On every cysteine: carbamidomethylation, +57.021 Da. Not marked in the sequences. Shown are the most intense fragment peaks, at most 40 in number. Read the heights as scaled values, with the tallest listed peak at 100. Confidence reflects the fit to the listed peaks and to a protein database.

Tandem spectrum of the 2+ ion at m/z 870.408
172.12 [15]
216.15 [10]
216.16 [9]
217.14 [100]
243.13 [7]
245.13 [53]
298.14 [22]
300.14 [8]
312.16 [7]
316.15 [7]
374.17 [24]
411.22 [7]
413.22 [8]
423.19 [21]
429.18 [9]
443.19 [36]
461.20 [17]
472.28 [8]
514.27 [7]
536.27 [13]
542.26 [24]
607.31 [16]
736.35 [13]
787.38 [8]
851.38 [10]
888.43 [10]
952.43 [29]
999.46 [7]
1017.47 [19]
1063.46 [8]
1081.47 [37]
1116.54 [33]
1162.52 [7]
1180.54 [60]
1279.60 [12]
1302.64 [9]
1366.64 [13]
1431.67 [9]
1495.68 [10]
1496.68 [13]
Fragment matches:
* 423.19 = y3
* 536.27 = y4
* 607.31 = y5
* 736.35 = y6
* 851.38 = y7
* 952.43 = y8
* 1081.47 = y9
* 1180.54 = y10
* 1279.60 = y11
* 1366.64 = y12
* 1495.68 = y13
* 245.13 = b2
* 374.17 = b3
* 461.20 = b4
* 472.28 = y4-CH4SO
* 787.38 = y7-CH4SO
* 888.43 = y8-CH4SO
* 1017.47 = y9-CH4SO
* 1063.46 = y9-H2O
* 1116.54 = y10-CH4SO
* 1162.52 = y10-H2O
* 1302.64 = y12-CH4SO
* 1431.67 = y13-CH4SO
* 443.19 = b4-H2O
* 542.26 = b5-H2O
* 217.14 = a2
* 243.13 = internal-IE
* 298.14 = internal-ESV-H2O
* 316.15 = internal-ESV
* 1496.68 = y13 13C
Top hit: MIESVVETDEALM(+15.99)EK
Est. probability: 99%
Mods: oxidation on M13 | Formula: C72H122N16O29S2 | Intensity explained: 88% | Bond coverage: 11 of 14 | Neutral mass: 1738.801 Da | Stretches of unproven order: M1-I2, M13-K15

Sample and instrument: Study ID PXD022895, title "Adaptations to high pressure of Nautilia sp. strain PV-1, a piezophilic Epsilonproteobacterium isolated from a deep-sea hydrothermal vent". The sample comes from Nautilia sp. PV-1. Sample conditions: strain: PV-1; material: cells; genome: NZ_CP026530. Cleaved with trypsin. For these measurements the instrument was Q Exactive HF.